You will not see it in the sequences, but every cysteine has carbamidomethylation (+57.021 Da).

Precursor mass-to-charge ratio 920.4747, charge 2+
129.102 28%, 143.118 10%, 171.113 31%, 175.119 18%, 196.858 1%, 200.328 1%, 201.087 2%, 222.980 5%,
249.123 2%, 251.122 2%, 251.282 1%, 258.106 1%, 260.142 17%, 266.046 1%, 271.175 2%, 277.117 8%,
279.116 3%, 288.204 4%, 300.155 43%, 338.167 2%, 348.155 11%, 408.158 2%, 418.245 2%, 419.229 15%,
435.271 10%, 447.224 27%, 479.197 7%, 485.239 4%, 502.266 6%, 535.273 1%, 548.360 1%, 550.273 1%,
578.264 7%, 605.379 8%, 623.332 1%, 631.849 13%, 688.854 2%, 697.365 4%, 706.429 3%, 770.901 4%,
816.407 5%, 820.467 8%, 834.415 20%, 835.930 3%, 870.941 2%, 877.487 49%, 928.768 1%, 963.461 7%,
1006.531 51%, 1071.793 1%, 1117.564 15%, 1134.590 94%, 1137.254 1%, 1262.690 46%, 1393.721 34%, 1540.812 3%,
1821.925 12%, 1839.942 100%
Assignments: y1 +R (175.12), y2 +L (288.20), y3 +F (435.27), y4 +L (548.36), y5 +G (605.38), y6 +T (706.43), y7 +N (820.47), y8 +G (877.49), y9 +E (1006.53), y10 +Q (1134.59), y11 +K (1262.69), y11^2+ (631.85), y12 +M (1393.72), y12^2+ (697.37), y13^2+ +F (770.90), y15^2+ +AE (870.94), b2 +VA (171.11), b3 +E (300.16), b4 +F (447.22), b5 +M (578.26), b7 +KQ (834.42), b8 +E (963.46), y2-NH3 (271.18), y3-NH3 (418.25), y10-NH3 (1117.56), y11-NH3^2+ (623.33), y12-NH3^2+ (688.85), b7-H2O (816.41), a2 (143.12), a4 (419.23), a5 (550.27), parent (1839.94), internal AE (201.09), internal EF-CO (249.12), internal FM-CO (251.12), internal QE (258.11), internal MK (260.14), internal EF (277.12), internal FM (279.12), internal AEF (348.16), internal EFM (408.16), internal AEFM (479.20), internal FMKQ (535.27)
Rank 1: VAEFMKQEGNTGLFLR (99%)
Modifications: none; Elemental formula: C82H130N22O24S; Backbone bonds with an ion: 15 of 15; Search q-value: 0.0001; Protein match: Fe-S cluster assembly protein sufA (sufA, A0A060HQK9); Protein positions: 20-35; Organism: Nitrososphaera viennensis

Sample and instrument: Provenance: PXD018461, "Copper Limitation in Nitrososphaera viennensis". The origin of the sample is Nitrososphaera viennensis EN76. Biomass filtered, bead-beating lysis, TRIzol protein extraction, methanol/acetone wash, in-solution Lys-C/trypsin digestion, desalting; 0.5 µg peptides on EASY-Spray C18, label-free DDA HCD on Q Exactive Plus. The proteins had been digested by trypsin. Instrument used: Q Exactive Plus. Multiply charged fragments may be listed at their singly charged m/z, since the data were charge-deconvoluted.